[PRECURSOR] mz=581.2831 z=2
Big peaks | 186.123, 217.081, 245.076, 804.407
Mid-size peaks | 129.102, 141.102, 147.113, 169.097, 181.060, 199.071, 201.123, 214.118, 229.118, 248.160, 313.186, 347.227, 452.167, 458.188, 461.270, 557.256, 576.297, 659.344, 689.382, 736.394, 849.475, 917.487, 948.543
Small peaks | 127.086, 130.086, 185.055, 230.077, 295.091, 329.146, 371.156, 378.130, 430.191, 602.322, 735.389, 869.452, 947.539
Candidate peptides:
- DEIDIDNVTK (99%)
Modified residues: none; Elemental formula: C48H80N12O21; Calculated monoisotopic mass: 1160.5561 Da; Precursor mass error: -3.8 ppm; Share of listed intensity explained: 75%; Bonds covered: 8 of 9; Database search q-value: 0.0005; Neutral mass: 1160.552 Da
Ions assigned: {"147.113": "y1", "248.160": "y2", "347.227": "y3", "461.270": "y4", "576.297": "y5", "689.382": "y6", "804.407": "y7", "917.487": "y8", "245.076": "b2", "129.102": "y1-H2O", "130.086": "y1-NH3", "217.081": "a2", "186.123": "internal NV-CO", "201.123": "internal VT", "214.118": "internal NV", "229.118": "internal ID", "230.077": "internal DN", "329.146": "internal DNV", "430.191": "internal DNVT", "458.188": "internal DIDN"}

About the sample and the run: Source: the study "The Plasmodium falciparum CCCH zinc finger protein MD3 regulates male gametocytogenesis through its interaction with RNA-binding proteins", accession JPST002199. Proteins were proteolysed with trypsin. Peptides were fragmented with HCD.